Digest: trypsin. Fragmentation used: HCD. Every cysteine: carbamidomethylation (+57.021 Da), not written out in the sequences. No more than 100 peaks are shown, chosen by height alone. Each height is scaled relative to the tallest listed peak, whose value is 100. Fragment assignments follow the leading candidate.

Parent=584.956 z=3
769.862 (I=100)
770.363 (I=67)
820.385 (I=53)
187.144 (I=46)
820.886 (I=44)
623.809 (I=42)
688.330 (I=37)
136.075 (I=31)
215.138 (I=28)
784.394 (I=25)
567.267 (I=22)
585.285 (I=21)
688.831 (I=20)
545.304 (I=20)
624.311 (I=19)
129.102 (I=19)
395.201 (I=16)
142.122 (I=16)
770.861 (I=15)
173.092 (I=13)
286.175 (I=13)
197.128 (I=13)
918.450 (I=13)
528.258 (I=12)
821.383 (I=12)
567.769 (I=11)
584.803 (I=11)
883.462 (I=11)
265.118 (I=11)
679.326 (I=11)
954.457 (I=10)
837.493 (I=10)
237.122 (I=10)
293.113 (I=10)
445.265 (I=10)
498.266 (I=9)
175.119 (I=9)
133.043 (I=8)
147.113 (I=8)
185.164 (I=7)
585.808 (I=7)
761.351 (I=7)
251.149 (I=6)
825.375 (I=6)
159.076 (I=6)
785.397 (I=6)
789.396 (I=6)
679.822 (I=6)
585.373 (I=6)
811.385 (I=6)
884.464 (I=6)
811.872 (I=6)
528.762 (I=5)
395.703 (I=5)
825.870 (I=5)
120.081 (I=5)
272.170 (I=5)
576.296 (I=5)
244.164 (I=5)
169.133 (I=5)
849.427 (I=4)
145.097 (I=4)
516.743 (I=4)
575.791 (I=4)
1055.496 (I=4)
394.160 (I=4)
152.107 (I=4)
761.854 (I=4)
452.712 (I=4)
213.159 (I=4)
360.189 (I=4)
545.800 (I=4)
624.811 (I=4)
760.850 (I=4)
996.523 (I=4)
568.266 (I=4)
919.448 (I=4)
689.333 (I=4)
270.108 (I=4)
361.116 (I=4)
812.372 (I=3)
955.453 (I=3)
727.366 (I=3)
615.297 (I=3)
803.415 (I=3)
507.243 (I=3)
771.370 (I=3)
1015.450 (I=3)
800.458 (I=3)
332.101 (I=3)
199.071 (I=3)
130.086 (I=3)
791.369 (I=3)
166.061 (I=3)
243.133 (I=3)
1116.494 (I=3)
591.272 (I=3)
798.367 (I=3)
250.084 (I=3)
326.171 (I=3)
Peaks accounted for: y1 (175.119), y3 (445.265), y6 (789.396), y6²⁺ (395.201), y7²⁺ (452.712), y8²⁺ (516.743), y9²⁺ (567.267), y10²⁺ (623.809), y11²⁺ (688.330), y12²⁺ (769.862), y13²⁺ (820.385), b2 (215.138), b4 (507.243), b7 (849.427), y8-NH3 (1015.450), y9-NH3 (1116.494), y10-NH3²⁺ (615.297), y11-H2O²⁺ (679.326), y12-H2O²⁺ (760.850), y12-NH3²⁺ (761.351), y13-H2O²⁺ (811.385), y13-NH3²⁺ (811.872), b2-H2O (197.128), b3-H2O (360.189), a2 (187.144), int(TY-CO) (237.122), int(EL) (243.133), int(TY) (265.118), int(YE) (293.113), int(TYE) (394.160), immonium Y (136.075), y6²⁺+i (395.703), y9²⁺+i (567.769), y9²⁺+2i (568.266), y10²⁺+i (624.311), y10²⁺+2i (624.811), y11-H2O²⁺+i (679.822), y11²⁺+i (688.831), y11²⁺+2i (689.333), y12-NH3²⁺+i (761.854), y12²⁺+i (770.363), y12²⁺+2i (770.861), y12²⁺+3i (771.370), y13-NH3²⁺+i (812.372), y13²⁺+i (820.886), y13²⁺+2i (821.383)
Top candidate: ITYELTQDTQDRNR [99%]
PTMs: none
Formula: C72H117N23O28
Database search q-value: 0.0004
Precursor neutral mass: 1751.846 Da
Termini: one end was not made by the enzyme